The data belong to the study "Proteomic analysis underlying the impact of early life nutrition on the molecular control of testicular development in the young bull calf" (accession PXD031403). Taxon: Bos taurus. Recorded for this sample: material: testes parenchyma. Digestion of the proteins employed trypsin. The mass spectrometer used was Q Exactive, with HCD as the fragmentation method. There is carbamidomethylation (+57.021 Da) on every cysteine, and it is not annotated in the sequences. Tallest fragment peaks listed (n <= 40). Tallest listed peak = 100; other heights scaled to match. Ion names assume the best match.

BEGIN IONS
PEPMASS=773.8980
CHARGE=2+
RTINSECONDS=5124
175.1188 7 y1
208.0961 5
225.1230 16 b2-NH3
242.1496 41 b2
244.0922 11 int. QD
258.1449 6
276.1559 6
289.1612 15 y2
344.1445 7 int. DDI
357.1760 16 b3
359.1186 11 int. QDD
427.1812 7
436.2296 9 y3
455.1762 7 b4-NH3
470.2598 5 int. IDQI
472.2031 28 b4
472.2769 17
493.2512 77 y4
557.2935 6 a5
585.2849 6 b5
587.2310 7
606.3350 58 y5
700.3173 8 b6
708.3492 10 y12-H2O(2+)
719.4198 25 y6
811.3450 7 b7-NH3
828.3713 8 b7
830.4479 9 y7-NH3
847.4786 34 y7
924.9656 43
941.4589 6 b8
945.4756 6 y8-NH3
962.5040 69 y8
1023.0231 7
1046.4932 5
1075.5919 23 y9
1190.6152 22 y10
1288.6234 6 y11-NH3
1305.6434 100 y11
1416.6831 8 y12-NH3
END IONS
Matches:
1) IQDDIDQIIGFNR	99%
Elemental formula: C67H107N19O23 | Error: +1.8 ppm | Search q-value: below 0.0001 | Observed mass: 1545.781 Da | Order taken from the database: I1-Q2